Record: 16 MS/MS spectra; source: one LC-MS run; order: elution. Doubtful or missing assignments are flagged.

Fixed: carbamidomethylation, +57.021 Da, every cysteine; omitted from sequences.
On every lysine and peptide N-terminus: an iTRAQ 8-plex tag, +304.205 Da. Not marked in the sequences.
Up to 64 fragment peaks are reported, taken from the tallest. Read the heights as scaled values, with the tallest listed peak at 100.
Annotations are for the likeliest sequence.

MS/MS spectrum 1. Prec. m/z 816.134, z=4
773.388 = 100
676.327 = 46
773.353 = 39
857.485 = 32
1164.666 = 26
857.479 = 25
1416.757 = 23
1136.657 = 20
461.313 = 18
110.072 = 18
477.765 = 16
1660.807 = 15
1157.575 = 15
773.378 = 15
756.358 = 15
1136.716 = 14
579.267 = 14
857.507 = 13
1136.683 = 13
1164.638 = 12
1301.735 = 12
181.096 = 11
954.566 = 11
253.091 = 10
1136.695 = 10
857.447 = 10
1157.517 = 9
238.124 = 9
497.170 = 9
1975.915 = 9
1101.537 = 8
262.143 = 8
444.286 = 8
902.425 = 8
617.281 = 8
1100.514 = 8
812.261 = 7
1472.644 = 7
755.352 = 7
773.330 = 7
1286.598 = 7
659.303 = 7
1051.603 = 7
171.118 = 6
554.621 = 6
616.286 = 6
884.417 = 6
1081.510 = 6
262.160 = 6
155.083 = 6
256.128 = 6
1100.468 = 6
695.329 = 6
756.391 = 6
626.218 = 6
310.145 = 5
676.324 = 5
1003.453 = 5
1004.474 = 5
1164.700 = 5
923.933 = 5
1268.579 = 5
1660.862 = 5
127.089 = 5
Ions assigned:
676.327,y6+
857.485,b7+
1164.666,b10+
1416.757,b12+
461.313,b1+
110.072,imm H
773.378,y7+
756.358,y7-NH3+
579.267,y5+
1136.683,a10+
1301.735,b11+
1975.915,b17+
902.425,y8+
1100.514,y10+
1472.644,y14+
1286.598,y12+
659.303,y6-NH3+
1051.603,b9+
884.417,y8-H2O+
1081.510,b19++
256.128,int GPT
1003.453,y9+
1268.579,y12-H2O+
1660.862,b14+
Candidates, best first:
* RPGGAGGPPIHDEDEGEEGPTEPPSTESR [99%]

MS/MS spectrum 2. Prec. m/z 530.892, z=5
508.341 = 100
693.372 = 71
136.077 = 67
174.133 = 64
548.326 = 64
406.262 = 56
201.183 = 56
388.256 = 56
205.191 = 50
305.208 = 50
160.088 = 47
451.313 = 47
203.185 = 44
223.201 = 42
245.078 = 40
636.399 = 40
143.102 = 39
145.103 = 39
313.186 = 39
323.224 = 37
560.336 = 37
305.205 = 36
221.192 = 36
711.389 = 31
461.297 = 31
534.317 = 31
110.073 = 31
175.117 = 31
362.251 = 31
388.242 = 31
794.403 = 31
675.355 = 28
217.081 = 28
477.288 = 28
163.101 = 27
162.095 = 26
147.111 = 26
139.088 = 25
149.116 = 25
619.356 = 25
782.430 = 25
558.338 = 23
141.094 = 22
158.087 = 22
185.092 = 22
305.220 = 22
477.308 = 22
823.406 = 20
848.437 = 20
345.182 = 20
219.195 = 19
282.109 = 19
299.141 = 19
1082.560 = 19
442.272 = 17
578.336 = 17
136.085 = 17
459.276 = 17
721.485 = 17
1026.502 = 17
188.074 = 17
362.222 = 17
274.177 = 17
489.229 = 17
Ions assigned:
508.341,y2+
693.372,b4+
136.077,imm Y
406.262,b1+
451.313,y1+
636.399,y3+
560.336,b3-H2O+
675.355,b4-H2O+
477.288,b2+
782.430,int AYKD
578.336,b3+
Candidates, best first:
* TATDEAYKDPSNLQGK [90%]

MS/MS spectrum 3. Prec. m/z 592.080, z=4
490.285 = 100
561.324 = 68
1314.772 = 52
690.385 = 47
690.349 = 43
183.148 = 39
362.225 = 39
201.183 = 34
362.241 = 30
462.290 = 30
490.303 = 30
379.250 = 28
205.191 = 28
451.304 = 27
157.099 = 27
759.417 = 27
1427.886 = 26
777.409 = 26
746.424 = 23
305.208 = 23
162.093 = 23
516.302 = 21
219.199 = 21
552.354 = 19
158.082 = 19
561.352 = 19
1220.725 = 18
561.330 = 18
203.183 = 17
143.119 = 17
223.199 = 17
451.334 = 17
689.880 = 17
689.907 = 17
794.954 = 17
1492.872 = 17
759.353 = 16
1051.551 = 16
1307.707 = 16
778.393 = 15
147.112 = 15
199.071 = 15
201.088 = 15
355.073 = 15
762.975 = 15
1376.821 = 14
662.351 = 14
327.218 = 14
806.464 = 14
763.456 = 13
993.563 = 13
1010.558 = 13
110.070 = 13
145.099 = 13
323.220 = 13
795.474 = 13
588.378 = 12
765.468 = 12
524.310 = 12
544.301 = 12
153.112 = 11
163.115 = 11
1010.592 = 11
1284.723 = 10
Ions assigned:
490.285,b2+
1314.772,y9-CH4SO+
690.385,b4+
362.241,b1+
462.290,a2+
777.409,b5+
746.424,y10++
561.330,b3+
689.880,y9++
794.954,y11++
763.456,y4-CH4SO+
544.301,b3-NH3+
Candidates, best first:
* GQAESPLGIRPQQM[Oxidation]TK [90%]

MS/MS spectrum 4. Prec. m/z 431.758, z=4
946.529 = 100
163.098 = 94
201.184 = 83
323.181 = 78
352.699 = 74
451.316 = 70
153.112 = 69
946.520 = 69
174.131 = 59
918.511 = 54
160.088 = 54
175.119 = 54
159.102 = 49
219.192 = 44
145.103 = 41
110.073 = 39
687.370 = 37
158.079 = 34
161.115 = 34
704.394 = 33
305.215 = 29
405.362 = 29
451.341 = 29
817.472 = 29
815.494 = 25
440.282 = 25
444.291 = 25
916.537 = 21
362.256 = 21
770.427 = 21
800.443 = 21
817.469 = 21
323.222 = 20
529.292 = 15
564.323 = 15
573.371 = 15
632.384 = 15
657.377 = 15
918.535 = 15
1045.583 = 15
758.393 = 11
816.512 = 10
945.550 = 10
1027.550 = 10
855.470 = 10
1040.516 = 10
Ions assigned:
946.529,b5+
352.699,b3++
451.316,y1+
687.370,b3-NH3+
704.394,b3+
817.472,b4+
800.443,b4-NH3+
1045.583,b6+
Candidates, best first:
* RQDLEVEVK [98%]

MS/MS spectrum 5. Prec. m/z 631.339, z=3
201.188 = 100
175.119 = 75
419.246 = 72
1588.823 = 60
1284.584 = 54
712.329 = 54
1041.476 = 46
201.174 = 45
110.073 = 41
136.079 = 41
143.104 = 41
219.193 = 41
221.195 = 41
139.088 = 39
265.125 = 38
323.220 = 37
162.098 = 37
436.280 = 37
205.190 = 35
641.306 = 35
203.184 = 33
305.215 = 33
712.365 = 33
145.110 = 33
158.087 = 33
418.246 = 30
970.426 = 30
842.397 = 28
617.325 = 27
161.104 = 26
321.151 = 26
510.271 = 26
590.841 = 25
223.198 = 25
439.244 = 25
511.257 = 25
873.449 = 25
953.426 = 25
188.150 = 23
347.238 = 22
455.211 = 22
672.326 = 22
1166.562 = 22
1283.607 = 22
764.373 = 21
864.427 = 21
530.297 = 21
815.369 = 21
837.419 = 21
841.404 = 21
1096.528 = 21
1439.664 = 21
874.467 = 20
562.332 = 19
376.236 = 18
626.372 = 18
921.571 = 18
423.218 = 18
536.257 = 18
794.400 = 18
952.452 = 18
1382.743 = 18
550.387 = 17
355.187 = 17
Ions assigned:
175.119,y1+
1041.476,y9+
641.306,y5+
305.215,tag ion
970.426,y8+
321.151,y5++
510.271,y4+
590.841,b5++
626.372,b6++
1382.743,b7+
Candidates, best first:
* NKAEEAMATYR [90%]

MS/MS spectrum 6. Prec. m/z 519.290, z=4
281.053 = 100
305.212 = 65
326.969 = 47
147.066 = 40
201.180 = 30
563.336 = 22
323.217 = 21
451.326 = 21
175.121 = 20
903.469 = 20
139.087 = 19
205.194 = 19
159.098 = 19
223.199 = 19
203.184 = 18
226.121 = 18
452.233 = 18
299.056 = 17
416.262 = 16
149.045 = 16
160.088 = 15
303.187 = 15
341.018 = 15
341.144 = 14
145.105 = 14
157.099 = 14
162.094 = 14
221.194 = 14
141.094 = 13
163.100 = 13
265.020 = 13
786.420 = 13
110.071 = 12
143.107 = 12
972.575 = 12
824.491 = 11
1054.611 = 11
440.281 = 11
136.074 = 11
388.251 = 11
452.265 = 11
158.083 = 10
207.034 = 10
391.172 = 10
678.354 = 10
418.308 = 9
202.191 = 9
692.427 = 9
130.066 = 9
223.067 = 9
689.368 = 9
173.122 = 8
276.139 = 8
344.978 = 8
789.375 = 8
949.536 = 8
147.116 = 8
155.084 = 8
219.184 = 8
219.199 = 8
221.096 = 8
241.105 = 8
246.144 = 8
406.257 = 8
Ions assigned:
305.212,tag ion
563.336,y4+
175.121,y1+
903.469,y7+
452.233,y7++
416.262,y3+
678.354,y5+
789.375,y6-NH3+
Candidates, best first:
* M[Oxidation]LSSKPQDFQIR [90%]

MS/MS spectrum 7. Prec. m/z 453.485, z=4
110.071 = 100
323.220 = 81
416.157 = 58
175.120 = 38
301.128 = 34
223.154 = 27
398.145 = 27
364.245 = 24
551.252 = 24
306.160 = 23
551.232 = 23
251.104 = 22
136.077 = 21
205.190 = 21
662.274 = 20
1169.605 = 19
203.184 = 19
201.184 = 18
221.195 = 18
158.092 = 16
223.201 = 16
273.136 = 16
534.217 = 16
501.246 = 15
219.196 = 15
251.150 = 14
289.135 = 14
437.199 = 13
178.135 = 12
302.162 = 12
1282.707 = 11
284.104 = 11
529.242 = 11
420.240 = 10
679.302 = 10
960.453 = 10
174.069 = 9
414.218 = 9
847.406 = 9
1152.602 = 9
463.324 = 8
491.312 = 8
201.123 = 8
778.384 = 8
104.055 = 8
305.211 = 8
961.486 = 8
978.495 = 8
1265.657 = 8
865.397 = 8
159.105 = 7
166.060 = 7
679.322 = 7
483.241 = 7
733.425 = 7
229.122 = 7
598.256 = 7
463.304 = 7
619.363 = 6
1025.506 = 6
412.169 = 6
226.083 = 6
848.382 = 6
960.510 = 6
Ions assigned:
110.071,imm H
416.157,int DYH
175.120,y1+
551.252,y4+
306.160,y2+
136.077,imm Y
662.274,y5-NH3+
158.092,y1-NH3+
534.217,y4-NH3+
501.246,int YHIS
289.135,y2-NH3+
437.199,y3+
529.242,int DYHI
679.302,y5+
414.218,int YHI
847.406,y7-H2O+
778.384,y6+
104.055,imm M
305.211,tag ion
978.495,y8+
865.397,y7+
848.382,y7-NH3+
Candidates, best first:
* LDYHISVQNMMR [99%]

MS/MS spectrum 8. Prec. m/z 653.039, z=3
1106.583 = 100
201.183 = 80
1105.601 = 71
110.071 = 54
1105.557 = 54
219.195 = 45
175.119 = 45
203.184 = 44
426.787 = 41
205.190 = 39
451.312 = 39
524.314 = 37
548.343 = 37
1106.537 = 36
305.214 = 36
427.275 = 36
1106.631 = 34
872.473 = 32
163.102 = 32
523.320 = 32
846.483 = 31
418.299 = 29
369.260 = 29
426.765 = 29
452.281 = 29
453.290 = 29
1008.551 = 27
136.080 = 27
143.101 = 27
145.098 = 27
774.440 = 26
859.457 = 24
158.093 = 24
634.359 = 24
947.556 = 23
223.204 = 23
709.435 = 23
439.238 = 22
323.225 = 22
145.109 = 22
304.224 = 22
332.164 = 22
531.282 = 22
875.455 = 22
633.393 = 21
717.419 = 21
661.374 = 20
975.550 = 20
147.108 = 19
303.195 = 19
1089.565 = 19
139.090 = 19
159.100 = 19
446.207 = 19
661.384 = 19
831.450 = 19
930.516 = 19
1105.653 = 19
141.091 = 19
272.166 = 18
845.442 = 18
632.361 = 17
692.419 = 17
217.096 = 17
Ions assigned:
1105.601,y9+
175.119,y1+
305.214,tag ion
369.260,b1++
774.440,y6+
158.093,y1-NH3+
Candidates, best first:
* KDPYANLMLQR [65%]
* SRGVLTGLPCPRSPR [5%]
More than one sequence is compatible with the scan.

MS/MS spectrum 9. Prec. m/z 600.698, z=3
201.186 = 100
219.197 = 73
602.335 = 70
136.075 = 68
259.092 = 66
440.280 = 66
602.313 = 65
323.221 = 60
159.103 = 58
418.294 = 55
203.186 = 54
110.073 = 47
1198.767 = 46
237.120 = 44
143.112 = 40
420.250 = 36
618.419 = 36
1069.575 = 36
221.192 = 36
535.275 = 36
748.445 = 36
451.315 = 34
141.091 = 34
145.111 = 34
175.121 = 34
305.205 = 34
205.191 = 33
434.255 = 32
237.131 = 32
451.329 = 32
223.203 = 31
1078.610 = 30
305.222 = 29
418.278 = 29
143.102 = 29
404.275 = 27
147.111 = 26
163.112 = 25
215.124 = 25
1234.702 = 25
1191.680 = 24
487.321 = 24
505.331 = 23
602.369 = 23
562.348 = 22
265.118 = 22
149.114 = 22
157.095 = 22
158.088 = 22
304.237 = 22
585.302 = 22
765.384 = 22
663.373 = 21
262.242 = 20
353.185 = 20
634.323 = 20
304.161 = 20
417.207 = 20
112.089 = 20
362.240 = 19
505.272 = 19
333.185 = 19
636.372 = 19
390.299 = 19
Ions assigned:
418.294,b1+
618.419,b3+
1069.575,y7+
451.315,y1+
434.255,y5++
487.321,b2-H2O+
505.331,b2+
390.299,a1+
Candidates, best first:
* LSLLMAESLSK [65%]

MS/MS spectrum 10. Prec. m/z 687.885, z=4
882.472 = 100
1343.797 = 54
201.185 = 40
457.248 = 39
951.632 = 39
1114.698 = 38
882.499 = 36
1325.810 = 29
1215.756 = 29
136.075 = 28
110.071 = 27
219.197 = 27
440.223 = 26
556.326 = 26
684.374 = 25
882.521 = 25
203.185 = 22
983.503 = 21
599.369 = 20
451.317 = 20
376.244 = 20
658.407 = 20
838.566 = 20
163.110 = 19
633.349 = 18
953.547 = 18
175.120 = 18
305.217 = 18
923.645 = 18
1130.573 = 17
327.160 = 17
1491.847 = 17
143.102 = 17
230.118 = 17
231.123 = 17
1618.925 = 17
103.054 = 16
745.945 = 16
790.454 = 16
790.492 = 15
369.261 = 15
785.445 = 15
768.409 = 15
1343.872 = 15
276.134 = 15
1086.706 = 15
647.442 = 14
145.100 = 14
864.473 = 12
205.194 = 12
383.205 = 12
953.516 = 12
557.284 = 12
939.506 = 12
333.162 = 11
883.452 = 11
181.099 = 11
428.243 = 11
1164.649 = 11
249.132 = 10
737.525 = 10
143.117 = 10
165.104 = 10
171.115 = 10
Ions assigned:
882.472,y8+
1343.797,b6+
457.248,y4+
951.632,b3+
1114.698,b4+
1325.810,b6-H2O+
1215.756,b5+
136.075,imm Y
440.223,y4-NH3+
556.326,y5+
684.374,y6+
983.503,y9+
599.369,b5-H2O++
838.566,b2+
175.120,y1+
923.645,a3+
1130.573,y10+
1618.925,b8+
745.945,b7++
369.261,b1++
768.409,y7-NH3+
276.134,int QF
1086.706,a4+
864.473,y8-H2O+
383.205,y3-NH3+
557.284,y10-NH3++
737.525,b1+
Candidates, best first:
* KTLYTQFQFTPTQVGPQR [99%]

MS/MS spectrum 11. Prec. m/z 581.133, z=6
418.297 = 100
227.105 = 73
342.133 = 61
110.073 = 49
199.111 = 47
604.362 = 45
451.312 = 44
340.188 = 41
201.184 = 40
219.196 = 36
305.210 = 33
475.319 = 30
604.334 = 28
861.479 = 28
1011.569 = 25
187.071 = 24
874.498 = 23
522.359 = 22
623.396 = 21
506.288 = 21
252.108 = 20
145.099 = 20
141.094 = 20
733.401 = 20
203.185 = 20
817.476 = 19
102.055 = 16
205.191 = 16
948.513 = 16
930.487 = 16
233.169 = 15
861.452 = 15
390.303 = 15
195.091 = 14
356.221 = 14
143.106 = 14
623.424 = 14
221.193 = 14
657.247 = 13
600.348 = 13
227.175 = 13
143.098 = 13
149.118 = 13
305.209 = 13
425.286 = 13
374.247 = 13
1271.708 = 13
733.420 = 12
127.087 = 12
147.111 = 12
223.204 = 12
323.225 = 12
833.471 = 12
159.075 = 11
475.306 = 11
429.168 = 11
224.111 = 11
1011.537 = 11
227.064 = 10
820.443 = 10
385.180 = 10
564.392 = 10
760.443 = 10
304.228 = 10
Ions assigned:
418.297,b1+
110.073,imm H
604.362,b3+
451.312,y1+
340.188,int PEL
305.210,tag ion
475.319,b2+
1011.569,y7+
874.498,y6+
522.359,y2+
623.396,y3+
506.288,y7++
252.108,int HGG
733.401,b4+
817.476,y5+
102.055,imm E
948.513,b6+
930.487,b6-H2O+
861.452,b5+
390.303,a1+
1271.708,y9+
833.471,a5+
Candidates, best first:
* IGEEQSPEDAEDGPPELLFIHGGHTAK [99%]

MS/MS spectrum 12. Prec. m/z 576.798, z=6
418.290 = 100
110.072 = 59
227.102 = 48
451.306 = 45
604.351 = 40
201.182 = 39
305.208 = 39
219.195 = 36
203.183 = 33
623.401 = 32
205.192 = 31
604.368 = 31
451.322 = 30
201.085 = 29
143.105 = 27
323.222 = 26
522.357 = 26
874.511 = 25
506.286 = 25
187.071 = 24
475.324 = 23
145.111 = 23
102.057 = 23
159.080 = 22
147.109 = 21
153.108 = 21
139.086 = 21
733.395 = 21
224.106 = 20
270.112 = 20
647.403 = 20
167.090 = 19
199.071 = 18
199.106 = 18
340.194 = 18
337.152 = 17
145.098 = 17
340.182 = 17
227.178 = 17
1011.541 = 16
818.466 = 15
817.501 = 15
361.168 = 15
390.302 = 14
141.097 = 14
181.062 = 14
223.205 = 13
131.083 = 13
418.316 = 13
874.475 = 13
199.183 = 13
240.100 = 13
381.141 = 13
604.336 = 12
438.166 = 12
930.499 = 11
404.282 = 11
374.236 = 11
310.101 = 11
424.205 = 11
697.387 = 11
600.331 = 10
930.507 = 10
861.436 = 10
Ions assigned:
418.290,b1+
110.072,imm H
623.401,y3+
604.368,b3+
451.322,y1+
522.357,y2+
874.511,y6+
506.286,y7++
475.324,b2+
102.057,imm E
733.395,b4+
270.112,int DGP
390.302,a1+
930.499,b6-H2O+
930.507,y15-H2O++
Candidates, best first:
* IGEEQSAEDAEDGPPELLFIHGGHTAK [90%]

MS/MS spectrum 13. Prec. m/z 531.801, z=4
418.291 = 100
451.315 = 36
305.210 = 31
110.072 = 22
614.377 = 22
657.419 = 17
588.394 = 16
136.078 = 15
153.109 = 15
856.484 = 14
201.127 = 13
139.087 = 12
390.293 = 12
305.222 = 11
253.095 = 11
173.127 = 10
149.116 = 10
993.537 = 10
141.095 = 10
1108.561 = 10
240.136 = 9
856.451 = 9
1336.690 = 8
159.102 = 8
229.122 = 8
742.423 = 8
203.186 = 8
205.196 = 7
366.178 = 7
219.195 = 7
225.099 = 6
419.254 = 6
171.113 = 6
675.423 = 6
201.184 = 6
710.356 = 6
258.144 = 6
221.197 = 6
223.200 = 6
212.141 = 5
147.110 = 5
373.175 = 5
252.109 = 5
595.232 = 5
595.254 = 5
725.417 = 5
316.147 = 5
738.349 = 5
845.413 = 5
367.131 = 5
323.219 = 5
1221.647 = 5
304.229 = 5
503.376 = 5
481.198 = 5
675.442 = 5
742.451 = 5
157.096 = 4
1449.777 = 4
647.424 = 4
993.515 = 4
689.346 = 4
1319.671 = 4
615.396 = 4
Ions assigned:
418.291,b1+
451.315,y1+
305.210,tag ion
110.072,imm H
614.377,y2+
657.419,b4-H2O+
588.394,b3+
136.078,imm Y
856.484,y4+
993.537,y5+
1108.561,y6+
1336.690,y8+
366.178,int IDH
171.113,int LG
258.144,int LGS
252.109,int HN
725.417,y3-NH3+
316.147,int SLD
367.131,int DHN
1221.647,y7+
503.376,a2+
481.198,int DIDH
675.442,b4+
742.451,y3+
1449.777,y9+
1319.671,y8-NH3+
Candidates, best first:
* LLGSLDIDHNQYK [99%]

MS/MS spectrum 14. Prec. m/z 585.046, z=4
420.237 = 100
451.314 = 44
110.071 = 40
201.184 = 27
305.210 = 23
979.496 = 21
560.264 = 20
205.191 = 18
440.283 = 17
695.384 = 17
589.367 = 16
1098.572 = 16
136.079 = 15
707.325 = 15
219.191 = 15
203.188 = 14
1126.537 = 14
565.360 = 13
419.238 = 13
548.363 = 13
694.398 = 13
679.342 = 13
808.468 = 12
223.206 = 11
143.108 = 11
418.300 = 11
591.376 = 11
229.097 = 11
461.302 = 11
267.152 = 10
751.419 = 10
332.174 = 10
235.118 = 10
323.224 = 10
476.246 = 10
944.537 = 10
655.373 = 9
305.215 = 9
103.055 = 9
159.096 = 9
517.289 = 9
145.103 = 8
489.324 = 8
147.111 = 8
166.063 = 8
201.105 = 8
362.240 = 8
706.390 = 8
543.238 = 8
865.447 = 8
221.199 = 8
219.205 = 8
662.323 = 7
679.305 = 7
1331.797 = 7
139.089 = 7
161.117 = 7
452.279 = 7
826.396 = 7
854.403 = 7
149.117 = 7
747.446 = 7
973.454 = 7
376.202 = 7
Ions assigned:
420.237,b1+
451.314,y1+
110.071,imm H
305.210,tag ion
979.496,b6+
707.325,int PPHNNF
1126.537,b7+
591.376,y3-CH4SO+
655.373,y3+
517.289,b2+
865.447,b5+
376.202,b4++
Candidates, best first:
* DPPHNNFFFFDGM[Oxidation]K [99%]

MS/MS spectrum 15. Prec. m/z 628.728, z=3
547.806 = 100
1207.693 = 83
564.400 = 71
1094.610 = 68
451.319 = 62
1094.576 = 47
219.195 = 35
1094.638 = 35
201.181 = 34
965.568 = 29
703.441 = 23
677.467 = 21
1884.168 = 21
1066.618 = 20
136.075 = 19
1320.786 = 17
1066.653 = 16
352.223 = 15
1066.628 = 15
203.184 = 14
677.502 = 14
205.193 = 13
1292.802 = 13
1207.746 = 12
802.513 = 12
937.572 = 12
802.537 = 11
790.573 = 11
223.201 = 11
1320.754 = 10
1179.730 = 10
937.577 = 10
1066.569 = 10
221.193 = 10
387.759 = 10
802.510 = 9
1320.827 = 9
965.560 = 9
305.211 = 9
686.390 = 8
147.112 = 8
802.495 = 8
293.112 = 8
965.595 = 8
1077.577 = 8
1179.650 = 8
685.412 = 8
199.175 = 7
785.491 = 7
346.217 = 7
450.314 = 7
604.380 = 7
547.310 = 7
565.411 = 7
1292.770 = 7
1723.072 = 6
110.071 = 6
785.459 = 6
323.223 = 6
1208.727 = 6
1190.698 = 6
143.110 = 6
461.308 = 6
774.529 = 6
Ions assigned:
547.806,b6++
1207.693,b7+
564.400,y2+
1094.610,b6+
451.319,y1+
965.568,b5+
703.441,b3+
1884.168,precursor+
1066.618,a6+
136.075,imm Y
1320.786,b8+
352.223,b3++
937.572,a5+
790.573,y4+
802.510,b4+
305.211,tag ion
293.112,int YE
1077.577,b6-NH3+
785.491,b4-NH3+
1292.770,y8-H2O+
461.308,b1+
Candidates, best first:
* RLEVYELLLK [99%]

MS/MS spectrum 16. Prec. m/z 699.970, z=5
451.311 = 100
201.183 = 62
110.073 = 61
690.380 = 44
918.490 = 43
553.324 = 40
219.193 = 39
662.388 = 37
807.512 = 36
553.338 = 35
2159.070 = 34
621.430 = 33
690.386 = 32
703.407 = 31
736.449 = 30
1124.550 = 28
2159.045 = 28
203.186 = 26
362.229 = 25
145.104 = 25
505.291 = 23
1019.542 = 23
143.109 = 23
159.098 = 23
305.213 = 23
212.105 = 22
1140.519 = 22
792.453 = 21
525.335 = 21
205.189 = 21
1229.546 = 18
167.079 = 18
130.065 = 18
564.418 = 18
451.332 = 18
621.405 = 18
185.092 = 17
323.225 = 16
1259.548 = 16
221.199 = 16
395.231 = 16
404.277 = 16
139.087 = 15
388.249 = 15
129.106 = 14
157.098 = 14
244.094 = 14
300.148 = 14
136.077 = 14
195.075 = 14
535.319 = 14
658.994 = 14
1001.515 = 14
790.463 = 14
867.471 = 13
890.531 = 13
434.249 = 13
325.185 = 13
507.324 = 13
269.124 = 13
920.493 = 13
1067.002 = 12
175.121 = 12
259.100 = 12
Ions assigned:
451.311,y1+
110.073,imm H
918.490,b5+
553.324,b2+
662.388,a3+
621.430,y3+
690.386,b3+
736.449,y4+
1124.550,b16++
2159.045,b15-H2O+
1019.542,b6+
305.213,tag ion
525.335,a2+
395.231,b4++
244.094,int ADG
535.319,b2-H2O+
658.994,b13+++
790.463,y5-NH3+
Candidates, best first:
* TFHVETPEEREEWTTAIQTVADGLK [90%]

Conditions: The sample comes from Felis catus. Tissue lysed in urea/thiourea, trypsin digestion, 8-plex iTRAQ labelling, SCX into 20 fractions, nanoLC on C18, TripleTOF 5600 data-dependent acquisition. Sample details: time: 7 days post-infection. Protease used: trypsin. Tandem mass spectra were obtained on TripleTOF 5600.